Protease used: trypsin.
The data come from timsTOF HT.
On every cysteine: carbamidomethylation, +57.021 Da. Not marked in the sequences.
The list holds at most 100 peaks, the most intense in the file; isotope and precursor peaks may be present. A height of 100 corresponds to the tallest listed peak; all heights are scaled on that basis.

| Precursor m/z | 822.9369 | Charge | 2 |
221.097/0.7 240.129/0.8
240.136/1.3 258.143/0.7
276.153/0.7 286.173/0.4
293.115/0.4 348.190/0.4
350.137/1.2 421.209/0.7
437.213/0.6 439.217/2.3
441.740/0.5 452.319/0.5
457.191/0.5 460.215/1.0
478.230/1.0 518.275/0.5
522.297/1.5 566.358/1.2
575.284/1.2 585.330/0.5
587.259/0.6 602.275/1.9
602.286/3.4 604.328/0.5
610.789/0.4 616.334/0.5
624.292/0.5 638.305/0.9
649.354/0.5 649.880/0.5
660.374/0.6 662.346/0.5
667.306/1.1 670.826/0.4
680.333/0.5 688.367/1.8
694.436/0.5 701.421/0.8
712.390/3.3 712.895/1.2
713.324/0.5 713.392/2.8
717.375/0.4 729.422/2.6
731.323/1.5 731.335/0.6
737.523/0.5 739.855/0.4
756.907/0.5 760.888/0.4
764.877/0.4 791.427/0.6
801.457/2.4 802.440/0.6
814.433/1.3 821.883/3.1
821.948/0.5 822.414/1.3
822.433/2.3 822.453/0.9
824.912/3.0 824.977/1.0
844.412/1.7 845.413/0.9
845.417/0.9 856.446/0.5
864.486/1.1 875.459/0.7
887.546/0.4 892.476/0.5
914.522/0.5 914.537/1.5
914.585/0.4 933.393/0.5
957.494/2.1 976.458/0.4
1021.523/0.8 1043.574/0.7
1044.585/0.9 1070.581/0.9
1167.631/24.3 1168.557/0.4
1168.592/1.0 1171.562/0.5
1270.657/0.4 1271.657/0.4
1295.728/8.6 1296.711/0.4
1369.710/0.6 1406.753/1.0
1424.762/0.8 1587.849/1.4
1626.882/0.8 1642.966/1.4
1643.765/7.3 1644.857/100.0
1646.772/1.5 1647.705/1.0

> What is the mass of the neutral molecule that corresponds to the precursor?
(m/z − 1.00728) × 2 = 1643.859 Da.

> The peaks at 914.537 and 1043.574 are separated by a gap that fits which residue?
The spacing of 129.037 matches glutamate (E), whose residue mass is 129.043.

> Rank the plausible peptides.
GYEKPLLLEYYEK
ID confidence: 99%

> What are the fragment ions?
258.143 [y2-H2O] | 276.153 [y2] | 350.137 [b3] | 421.209 [y3-H2O] | 439.217 [y3] | 460.215 [b4-H2O] | 478.230 [b4] | 522.297 [b9++] | 566.358 [internal PLLLE] | 575.284 [b5] | 602.286 [y4] | 660.374 [a6] | 688.367 [b6] | 729.422 [internal PLLLEY] | 731.323 [y5] | 801.457 [b7] | 844.412 [y6] | 845.413 [y6 isotope] | 845.417 [y6 isotope] | 914.537 [b8] | 957.494 [y7] | 1043.574 [b9] | 1070.581 [y8] | 1167.631 [y9] | 1295.728 [y10] | 1369.710 [b11] | 1406.753 [y11-H2O] | 1424.762 [y11] | 1644.857 [precursor]

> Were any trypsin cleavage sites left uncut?
Missed sites: 0.

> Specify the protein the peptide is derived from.
Tetratricopeptide repeat protein (D1632_09375, A0A3M7LE93), residues 254 to 266; number of other genes with the same peptide: 1.